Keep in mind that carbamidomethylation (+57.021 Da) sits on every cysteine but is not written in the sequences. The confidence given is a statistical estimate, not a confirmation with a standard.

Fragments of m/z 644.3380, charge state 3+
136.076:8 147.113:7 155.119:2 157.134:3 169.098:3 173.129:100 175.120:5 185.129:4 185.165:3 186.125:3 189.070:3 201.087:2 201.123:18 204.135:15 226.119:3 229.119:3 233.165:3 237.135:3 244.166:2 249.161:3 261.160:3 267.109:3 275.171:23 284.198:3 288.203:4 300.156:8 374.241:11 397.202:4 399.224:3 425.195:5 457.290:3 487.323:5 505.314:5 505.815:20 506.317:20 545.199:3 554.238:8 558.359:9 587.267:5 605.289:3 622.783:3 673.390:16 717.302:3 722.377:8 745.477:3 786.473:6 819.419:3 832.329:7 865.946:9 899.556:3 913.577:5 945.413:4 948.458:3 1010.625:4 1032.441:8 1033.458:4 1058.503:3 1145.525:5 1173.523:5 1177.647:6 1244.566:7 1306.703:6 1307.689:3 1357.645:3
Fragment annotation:
ion	m/z
y1 +K	147.113
y2 +G	204.135
y3 +A	275.171
y4 +V	374.241
y5 +L	487.323
y5^2	244.166
y6 +A	558.359
y7 +N[Deamidated]	673.390
y8 +L	786.473
y9 +L	899.556
y11 +YD	1177.647
y13^2 +HE	722.377
y16^2 +GMV	865.946
b2 +TV	201.123
b9	1032.441
b10 +L	1145.525
y2-H2O	186.125
a2	173.129
int AL-CO	157.134
int AL	185.129
int GM	189.070
int DL	229.119
int VH	237.135
int HE	267.109
int ALV	284.198
int LN[Deamidated]A	300.156
int N[Deamidated]ALV	399.224
int GMVH	425.195
int HEYD	545.199
imm Y	136.076
Candidates:
* TVGMVHEYDLLN[Deamidated]ALVAGK	99%
PTMs: deamidation on N12; Calculated mass: 1929.9870 Da; Mass error: +2.7 ppm; Intensity explained: 65%; Backbone bonds with an ion: 12 of 17; Protein match: Cystathionine beta-synthase (MXAN_2041, Q1DAQ3); Taxon: Myxococcus xanthus; Observed mass: 1929.992 Da; Order not shown by the fragments: T1-V2, G3-V5, H6-E7, Y8-D9

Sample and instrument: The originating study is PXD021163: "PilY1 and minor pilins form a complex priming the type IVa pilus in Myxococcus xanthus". Sample from Myxococcus xanthus DK 1622. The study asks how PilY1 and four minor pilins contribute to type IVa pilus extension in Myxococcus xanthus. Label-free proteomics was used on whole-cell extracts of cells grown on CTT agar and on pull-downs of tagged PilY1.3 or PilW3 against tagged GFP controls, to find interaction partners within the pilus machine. Sample conditions: strain: DK1622 derivative. The protease used was trypsin. The instrument was Q Exactive.